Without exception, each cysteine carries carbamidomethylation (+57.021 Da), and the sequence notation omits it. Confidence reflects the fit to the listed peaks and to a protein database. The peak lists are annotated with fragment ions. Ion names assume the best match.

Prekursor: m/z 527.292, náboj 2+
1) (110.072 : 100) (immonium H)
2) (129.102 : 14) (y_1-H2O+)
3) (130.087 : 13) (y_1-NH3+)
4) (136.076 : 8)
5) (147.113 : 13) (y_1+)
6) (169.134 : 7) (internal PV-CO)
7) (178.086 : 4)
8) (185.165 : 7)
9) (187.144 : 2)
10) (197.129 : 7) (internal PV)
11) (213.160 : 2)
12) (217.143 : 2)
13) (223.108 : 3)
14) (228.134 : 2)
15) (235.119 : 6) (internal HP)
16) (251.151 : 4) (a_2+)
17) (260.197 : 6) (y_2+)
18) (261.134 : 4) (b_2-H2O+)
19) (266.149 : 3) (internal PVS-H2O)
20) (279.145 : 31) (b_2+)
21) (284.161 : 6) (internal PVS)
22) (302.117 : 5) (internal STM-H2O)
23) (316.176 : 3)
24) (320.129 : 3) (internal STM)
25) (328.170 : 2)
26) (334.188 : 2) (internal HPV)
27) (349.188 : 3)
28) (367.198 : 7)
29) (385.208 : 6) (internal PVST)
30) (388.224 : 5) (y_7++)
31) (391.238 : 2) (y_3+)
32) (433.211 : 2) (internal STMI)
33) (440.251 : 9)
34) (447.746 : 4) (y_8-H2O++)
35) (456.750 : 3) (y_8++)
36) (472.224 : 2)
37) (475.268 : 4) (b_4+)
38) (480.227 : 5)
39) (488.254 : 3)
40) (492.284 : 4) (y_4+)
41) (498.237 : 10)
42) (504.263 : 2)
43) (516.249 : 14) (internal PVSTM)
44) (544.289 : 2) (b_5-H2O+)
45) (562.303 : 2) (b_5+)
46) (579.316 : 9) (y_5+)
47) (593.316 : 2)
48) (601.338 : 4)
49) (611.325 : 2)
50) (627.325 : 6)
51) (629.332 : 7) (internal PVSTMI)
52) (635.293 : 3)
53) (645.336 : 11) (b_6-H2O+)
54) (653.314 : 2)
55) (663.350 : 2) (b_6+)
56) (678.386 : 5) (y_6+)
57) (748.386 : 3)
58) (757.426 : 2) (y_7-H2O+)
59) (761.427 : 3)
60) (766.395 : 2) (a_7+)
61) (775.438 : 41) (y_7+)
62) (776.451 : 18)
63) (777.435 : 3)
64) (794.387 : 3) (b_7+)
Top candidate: [Acetyl]-VHPVSTMIK, high, 99%
Molecular formula: C47H80N12O13S; Calculated mass: 1052.5689 Da; Explained intensity: 74%; Species: Homo sapiens; Precursor neutral mass: 1052.569 Da; Stretches of unproven order: none

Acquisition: The sample under study is from Homo sapiens. Protease: trypsin. Fragmentation | HCD.